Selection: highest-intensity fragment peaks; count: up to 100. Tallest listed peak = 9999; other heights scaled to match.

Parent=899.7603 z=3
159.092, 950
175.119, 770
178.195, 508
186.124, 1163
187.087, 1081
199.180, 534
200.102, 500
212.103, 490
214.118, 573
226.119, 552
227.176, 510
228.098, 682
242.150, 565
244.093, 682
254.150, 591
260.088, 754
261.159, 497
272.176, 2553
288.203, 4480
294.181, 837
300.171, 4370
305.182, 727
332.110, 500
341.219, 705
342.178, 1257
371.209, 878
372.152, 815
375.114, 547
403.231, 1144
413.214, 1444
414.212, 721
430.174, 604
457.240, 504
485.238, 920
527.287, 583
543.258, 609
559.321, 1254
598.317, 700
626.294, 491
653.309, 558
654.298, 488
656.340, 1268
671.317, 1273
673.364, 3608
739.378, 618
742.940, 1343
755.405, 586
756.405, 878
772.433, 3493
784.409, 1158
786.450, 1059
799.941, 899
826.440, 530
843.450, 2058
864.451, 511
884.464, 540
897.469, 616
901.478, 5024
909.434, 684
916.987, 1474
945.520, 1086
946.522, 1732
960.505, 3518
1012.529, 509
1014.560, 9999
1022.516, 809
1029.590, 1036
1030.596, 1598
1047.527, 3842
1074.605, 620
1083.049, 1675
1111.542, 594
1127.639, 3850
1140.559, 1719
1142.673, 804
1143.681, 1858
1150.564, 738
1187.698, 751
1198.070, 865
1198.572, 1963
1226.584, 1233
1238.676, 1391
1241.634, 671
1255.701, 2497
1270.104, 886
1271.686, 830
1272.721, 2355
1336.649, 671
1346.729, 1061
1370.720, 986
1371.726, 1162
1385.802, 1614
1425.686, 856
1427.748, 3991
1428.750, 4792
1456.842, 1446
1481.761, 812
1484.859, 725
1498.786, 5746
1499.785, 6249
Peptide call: ASSGDDAC(+71.04)SFSGFRPATLTVTNFFK, 90%
PTMs: propionamide on C8
Matched intensity: 17%
Backbone bonds with an ion: 14 of 24
Organism: Homo sapiens
Neutral mass: 2696.259 Da
Residues whose order the peaks leave open: A1-S2, G12-R14, P15-T19, T21-F23, F24-K25
Annotation:
228.098 b(3)-18
294.181 y(2)
527.287 y(9)-17(2+)
656.340 y(5)
755.405 y(6)
799.941 y(14)(2+)
843.450 y(15)(2+)
916.987 y(16)(2+)
960.505 y(17)(2+)
1047.527 y(18)(2+)
1083.049 y(19)(2+)
1140.559 y(20)(2+)
1198.070 y(21)(2+)
1198.572 y(21)(2+) M+1
1226.584 y(22)(2+)
1238.676 y(11)
1270.104 y(23)(2+)

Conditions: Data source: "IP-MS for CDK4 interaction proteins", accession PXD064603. organism=Homo sapiens. The sample: strain: HEK-293T; material: cells; genotype: Flag empty vector; treatment: anti-Flag immunoprecipitation; time: 48 h after transfection; extract: Flag M2-agarose pull-down, SDS-PAGE. Protein digestion was performed with trypsin. The fragmentation method was HCD, and the measurements were made on Orbitrap Fusion Lumos.